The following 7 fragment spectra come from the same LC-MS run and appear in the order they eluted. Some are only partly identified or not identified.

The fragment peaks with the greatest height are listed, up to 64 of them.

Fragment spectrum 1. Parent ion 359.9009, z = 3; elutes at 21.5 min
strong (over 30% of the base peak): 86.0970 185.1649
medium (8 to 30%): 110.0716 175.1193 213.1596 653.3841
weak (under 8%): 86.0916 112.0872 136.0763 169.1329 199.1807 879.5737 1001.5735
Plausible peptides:
* VLIVPPQRR 0.90
Cleavages seen: 3 of 8
Precursor neutral mass: 1076.681 Da
Peak assignments:
imm. L/I 86.0970
imm. R-NH3 112.0872
y1 175.1193
a2 185.1649
b2 213.1596
y5 653.3841

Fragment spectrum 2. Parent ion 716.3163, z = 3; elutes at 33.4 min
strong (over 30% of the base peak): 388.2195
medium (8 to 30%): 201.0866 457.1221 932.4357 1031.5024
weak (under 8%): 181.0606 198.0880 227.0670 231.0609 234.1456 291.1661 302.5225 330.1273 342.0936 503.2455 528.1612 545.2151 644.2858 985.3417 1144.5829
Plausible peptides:
* QDDDAEEAEIVDEGKDPGSK 0.90
Cleavages seen: 7 of 19
Precursor neutral mass: 2145.927 Da
Peak assignments:
int(AE) 201.0866
b2-NH3 227.0670
int(DD) 231.0609
y2 234.1456
y3 291.1661
int(AEE) 330.1273
b3-NH3 342.0936
y4 388.2195
b4-NH3 457.1221
y5 503.2455
b5-NH3 528.1612
y9 932.4357
b9-H2O 985.3417
y10 1031.5024
y11 1144.5829

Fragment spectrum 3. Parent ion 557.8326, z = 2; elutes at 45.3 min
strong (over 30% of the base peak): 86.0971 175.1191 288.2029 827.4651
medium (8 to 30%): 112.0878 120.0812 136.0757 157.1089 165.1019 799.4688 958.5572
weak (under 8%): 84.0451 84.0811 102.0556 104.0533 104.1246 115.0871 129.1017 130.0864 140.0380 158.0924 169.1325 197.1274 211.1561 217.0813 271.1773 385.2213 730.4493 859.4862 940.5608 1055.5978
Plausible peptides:
* RVELLSELR 0.99
Cleavages seen: 5 of 8
Protein match: Excinuclease ABC subunit UvrB (uvrB, A0ACD4BAM0)
Location: 488-496
Precursor neutral mass: 1113.651 Da
Peak assignments:
imm. E-H2O 84.0451
imm. L/I 86.0971
imm. E 102.0556
imm. R-NH3 112.0878
y1-H2O 157.1089
y1-NH3 158.0924
y1 175.1191
int(SE) 217.0813
y2-NH3 271.1773
y2 288.2029
b3 385.2213
y6 730.4493
a7 799.4688
b7 827.4651
y7 859.4862
b8 940.5608
y8 958.5572

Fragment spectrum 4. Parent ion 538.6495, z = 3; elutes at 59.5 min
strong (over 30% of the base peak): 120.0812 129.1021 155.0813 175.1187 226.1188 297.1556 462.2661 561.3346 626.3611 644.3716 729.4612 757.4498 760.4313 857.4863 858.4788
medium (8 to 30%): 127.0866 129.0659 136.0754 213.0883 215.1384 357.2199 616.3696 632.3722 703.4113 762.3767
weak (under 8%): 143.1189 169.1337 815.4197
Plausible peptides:
* RSLLSSIPGAAVTSVR 0.99
Cleavages seen: 9 of 15
Protein match: DNA-directed RNA polymerase subunit alpha (NMQ05_14460, A0ACD4B485)
Location: 40-55
Precursor neutral mass: 1612.927 Da
Peak assignments:
int(PG-CO) 127.0866
int(GA) 129.0659
int(PG) 155.0813
y1 175.1187
int(PGA) 226.1188
int(PGAA) 297.1556
b3 357.2199
y4 462.2661
y5 561.3346
b6-H2O 626.3611
y6 632.3722
b6 644.3716
y7 703.4113
a7 729.4612
b7 757.4498
y8 760.4313
y9 857.4863

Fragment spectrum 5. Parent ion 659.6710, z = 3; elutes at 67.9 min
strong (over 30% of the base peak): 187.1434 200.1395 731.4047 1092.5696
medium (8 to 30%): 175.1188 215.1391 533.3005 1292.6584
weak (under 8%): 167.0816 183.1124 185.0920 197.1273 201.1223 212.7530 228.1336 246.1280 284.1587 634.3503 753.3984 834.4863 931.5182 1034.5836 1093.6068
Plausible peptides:
* TLAANMDESLTVPTATSVR 0.90
Cleavages seen: 6 of 18
Precursor neutral mass: 1975.991 Da
Peak assignments:
y1 175.1188
int(SL-H2O) 183.1124
a2 187.1434
b2-H2O 197.1273
int(SL) 201.1223
b2 215.1391
y5 533.3005
y6 634.3503
y7 731.4047
y9 931.5182

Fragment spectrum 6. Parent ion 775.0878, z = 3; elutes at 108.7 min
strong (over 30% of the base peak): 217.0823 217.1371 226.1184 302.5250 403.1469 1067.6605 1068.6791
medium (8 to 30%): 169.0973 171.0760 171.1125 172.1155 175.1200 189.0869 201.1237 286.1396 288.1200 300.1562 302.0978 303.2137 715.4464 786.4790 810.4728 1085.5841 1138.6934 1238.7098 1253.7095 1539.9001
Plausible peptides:
* TDADLGLVDGLDAPALAGLLEKR 0.45
* TDADIGLVDGLDAPALAGLIEKR 0.45
Precursor neutral mass: 2322.242 Da
Peak assignments for the first candidate:
int(AP) 169.0973
int(LG) 171.1125
y1 175.1200
a2 189.0869
b2 217.0823
int(DLG) 286.1396
b3 288.1200
int(ADL) 300.1562
int(DAD) 302.0978
y2 303.2137
b4 403.1469
y6 715.4464
y7 786.4790
y10 1067.6605
y11 1138.6934
y12 1253.7095

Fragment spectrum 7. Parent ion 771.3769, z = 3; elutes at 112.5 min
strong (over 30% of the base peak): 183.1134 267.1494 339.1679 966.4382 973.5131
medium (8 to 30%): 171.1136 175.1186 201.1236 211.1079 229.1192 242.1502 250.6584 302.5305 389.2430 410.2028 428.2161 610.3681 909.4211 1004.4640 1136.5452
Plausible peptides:
* EVQAMIQAFGTGIGEEFDIEK 0.90
Cleavages seen: 6 of 20
Protein match: DNA gyrase subunit B (gyrB, A0AAJ5VBE1)
Location: 515-535
Precursor neutral mass: 2311.109 Da
Peak assignments:
int(GI) 171.1136
a2 201.1236
b2-H2O 211.1079
b2 229.1192
int(IQ) 242.1502
b3-H2O 339.1679
y3 389.2430
b4-H2O 410.2028
b4 428.2161
y7 909.4211
y8 966.4382
y10 1136.5452

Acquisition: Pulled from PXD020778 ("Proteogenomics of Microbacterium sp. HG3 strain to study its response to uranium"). This one is from Microbacterium sp. Sample conditions: strain: HG3. Proteins were subjected to digestion with trypsin. What were the spectra measured on? Q Exactive HF.